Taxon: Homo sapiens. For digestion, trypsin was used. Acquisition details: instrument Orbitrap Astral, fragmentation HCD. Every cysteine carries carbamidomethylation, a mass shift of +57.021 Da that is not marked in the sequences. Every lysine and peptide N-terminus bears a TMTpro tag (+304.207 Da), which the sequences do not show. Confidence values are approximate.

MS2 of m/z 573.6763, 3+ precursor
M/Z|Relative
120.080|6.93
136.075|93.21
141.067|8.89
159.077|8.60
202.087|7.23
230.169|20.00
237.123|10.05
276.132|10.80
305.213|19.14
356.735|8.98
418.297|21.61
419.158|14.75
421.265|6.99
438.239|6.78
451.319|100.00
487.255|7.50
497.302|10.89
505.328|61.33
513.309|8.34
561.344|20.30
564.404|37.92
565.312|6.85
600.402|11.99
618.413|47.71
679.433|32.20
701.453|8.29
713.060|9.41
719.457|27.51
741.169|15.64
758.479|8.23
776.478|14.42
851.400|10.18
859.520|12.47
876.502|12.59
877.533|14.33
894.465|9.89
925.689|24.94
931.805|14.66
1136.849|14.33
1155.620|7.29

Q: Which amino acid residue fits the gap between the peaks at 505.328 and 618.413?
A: The observed gap, 113.085, agrees with the residue mass of leucine or isoleucine (L/I), 113.084.

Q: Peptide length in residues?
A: The peptide is 10 residues long.

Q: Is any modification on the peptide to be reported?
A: No, there is none to report.

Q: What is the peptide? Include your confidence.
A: LSITGTYDLK (99%)

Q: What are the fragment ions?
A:
136.075 imm. Y
141.067 int(TG-H2O)
159.077 int(TG)
305.213 tag ion
418.297 b1
451.319 y1
505.328 b2
564.404 y2
600.402 b3-H2O
618.413 b3
679.433 y3
701.453 b4-H2O
719.457 b4
758.479 b5-H2O
776.478 b5
859.520 b6-H2O
877.533 b6
1155.620 b8

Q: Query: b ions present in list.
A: b1, b2, b3, b4, b5, b6 and b8.

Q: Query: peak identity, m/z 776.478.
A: Ion b5 is the peak at m/z 776.478: the first 5 residues (LSITG), charge 1+.

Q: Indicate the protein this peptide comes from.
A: Alpha-1-antitrypsin (SERPINA1, P01009), residues 315 to 324.

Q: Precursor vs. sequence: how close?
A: Calculation gives m/z 573.6777, hence an error of -2.4 ppm.